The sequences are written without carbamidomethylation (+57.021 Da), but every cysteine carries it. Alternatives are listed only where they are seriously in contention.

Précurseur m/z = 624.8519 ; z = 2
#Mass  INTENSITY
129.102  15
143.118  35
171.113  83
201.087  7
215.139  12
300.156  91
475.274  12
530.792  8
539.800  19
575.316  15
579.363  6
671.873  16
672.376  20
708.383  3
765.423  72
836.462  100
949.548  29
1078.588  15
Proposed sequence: VAEIAGEYLRK (prob. 99%)
Mods: none | Formula: C56H93N15O17 | Mass error: +1.5 ppm | Share of listed intensity explained: 91% | Bond coverage: 6 of 10 | Protein's organism: Pseudomonas putida | Stretches of unproven order: G6-E7, Y8-K11
Matched peaks:
mz,ion
129.10,y1-18
143.12,a2
171.11,b2
201.09,AE internal
300.16,b3
475.27,y8^2
530.79,y9-18^2
539.80,y9^2
575.32,y10^2
579.36,y4
765.42,y6
836.46,y7
949.55,y8
1078.59,y9

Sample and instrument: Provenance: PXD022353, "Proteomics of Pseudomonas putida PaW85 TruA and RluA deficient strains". The sample is from Pseudomonas putida KT2440. Proteins were digested with trypsin. Instrument used: LTQ Orbitrap XL.